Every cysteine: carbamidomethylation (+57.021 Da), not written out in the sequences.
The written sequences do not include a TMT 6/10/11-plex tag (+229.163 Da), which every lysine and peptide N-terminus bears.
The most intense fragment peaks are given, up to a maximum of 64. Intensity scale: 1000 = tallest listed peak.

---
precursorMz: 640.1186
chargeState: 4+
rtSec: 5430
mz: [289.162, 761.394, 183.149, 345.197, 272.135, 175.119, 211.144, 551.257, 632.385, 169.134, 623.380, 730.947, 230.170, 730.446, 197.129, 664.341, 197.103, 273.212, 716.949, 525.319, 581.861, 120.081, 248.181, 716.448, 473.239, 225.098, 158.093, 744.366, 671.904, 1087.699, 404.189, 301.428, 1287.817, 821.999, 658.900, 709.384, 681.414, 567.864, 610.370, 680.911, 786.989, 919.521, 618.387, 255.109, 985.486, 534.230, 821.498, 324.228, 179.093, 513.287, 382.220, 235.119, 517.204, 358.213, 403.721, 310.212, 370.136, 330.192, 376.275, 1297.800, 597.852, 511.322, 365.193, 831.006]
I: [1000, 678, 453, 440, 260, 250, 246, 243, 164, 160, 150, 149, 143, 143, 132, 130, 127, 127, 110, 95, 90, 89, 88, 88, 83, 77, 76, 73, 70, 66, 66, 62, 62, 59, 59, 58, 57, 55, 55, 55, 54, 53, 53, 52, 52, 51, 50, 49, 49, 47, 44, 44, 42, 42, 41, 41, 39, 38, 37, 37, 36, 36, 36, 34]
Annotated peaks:
175.119: y1 +R
289.162: y2 +N
404.189: y3 +D
551.257: y4 +F
664.341: y5 +I
761.394: y6 +P
985.486: y8 +SH
345.197: b1 +D
513.287: b3 +PA
525.319: b8++
581.861: b9++ +L
632.385: b10++ +T
680.911: b11++ +P
730.446: b12++ +V
786.989: b13++ +L
158.093: y1-NH3
272.135: y2-NH3
534.230: y4-NH3
744.366: y6-NH3
709.384: b5-NH3
403.721: b6-NH3++
919.521: b7-NH3
623.380: b10-H2O++
671.904: b11-H2O++
821.498: b14-H2O++
169.134: internal-PV-CO
183.149: internal-PL-CO
197.103: internal-SH-CO
197.129: internal-PV
211.144: internal-PL
225.098: internal-SH
235.119: internal-HP
310.212: internal-PVL
324.228: internal-PLL
358.213: internal-PIF
382.220: internal-PAGR
473.239: internal-PIFD
120.081: imm. F
230.170: intact tag
681.414: b11++ isotope
730.947: b12++ isotope
821.999: b14-H2O++ isotope
Plausible peptides: {"DPAGRPLLLTPVLSHPIFDNR": "firm, 99%"}
Modifications: only the fixed ones
Chemical formula: C114[13C]4H190N31[15N]O31
Monoisotopic mass: 2556.4379 Da
Precursor error: +2.9 ppm
Bonds covered: 14 of 20
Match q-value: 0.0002
Protein: Transcription factor p65 (Rela, Q04207)
Location: 167-187
Taxon: Mus musculus

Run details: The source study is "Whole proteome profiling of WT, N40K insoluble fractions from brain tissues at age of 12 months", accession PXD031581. In terms of species, the sample is from Mus musculus. Conditions of this sample: run type: fraction series; material: hippocampus; time: 12 months of age; extract: RIPA-insoluble fraction (8 M urea, 2% SDS); tmt mix: wild type and N40K transgenic; fraction: 28. The proteins had been digested by trypsin. Fragmentation: HCD; instrument: Q Exactive HF.